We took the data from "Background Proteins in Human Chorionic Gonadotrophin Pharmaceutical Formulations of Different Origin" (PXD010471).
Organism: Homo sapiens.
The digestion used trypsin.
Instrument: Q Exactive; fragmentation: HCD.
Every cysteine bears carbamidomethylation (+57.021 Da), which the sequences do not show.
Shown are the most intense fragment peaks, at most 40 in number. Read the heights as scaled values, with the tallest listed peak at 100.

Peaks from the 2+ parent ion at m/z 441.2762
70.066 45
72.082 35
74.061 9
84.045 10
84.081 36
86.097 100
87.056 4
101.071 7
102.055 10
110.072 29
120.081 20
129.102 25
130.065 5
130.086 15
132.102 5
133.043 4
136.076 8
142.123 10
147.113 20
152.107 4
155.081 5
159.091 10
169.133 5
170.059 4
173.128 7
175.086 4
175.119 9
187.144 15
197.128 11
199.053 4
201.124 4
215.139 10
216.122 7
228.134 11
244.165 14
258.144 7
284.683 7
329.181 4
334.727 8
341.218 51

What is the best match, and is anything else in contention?
LTVQVPPK - 0.90

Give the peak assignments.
[(147.113, "y1"), (244.165, "y2"), (341.218, "y3"), (215.139, "b2"), (129.102, "y1-H2O"), (130.086, "y1-NH3"), (197.128, "b2-H2O"), (187.144, "a2"), (173.128, "internal TV-CO"), (201.124, "internal TV"), (228.134, "internal VQ"), (329.181, "internal TVQ"), (70.066, "imm. P"), (72.082, "imm. V"), (74.061, "imm. T"), (84.045, "imm. Q-NH3"), (84.081, "imm. K-NH3"), (86.097, "imm. L/I"), (101.071, "imm. Q")]